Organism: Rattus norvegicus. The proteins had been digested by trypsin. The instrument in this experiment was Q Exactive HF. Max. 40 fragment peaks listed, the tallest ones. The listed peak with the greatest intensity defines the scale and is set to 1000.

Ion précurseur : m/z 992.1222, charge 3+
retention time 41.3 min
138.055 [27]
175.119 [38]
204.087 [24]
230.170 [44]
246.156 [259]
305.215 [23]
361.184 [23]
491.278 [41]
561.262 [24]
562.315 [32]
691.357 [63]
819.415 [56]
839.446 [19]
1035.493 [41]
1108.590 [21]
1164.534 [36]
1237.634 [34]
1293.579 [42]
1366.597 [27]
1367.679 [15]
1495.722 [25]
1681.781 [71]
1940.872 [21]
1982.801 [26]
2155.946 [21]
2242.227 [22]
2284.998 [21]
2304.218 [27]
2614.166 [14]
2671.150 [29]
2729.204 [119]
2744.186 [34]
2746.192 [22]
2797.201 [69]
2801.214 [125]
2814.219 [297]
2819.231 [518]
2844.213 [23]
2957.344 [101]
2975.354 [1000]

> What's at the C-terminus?
Arginine (R).

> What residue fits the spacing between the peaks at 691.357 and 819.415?
The match is glutamine (Q): gap 128.058, residue mass 128.059.

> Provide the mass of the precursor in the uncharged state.
The expression (m/z − 1.00728) × 3 evaluates to 2973.345 Da.

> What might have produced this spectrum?
#1 [TMTpro]-GEAEQSEEEGEEEEDK[TMTpro]AEDAR [99%]

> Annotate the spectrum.
* 175.119 = y(1)
* 246.156 = y(2)
* 305.215 = whole tag
* 361.184 = y(3)
* 491.278 = b(2)
* 561.262 = y(5)
* 562.315 = b(3)
* 691.357 = b(4)
* 819.415 = b(5)
* 1035.493 = b(7)
* 1108.590 = y(7)
* 1164.534 = b(8)
* 1237.634 = y(8)
* 1293.579 = b(9)
* 1495.722 = y(10)
* 1681.781 = y(12)
* 2155.946 = y(16)
* 2614.166 = b(18)
* 2729.204 = b(19)

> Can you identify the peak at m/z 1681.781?
At m/z 1681.781 the ion is y(12), which denotes the last 12 residues (GEEEEDKAEDAR), charge 1+.

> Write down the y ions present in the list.
y1, y2, y3, y5, y7, y8, y10, y12 and y16.

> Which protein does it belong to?
Microtubule-associated protein 1B (Map1b, P15205), residues 1004 to 1024.

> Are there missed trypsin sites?
1, namely after K16.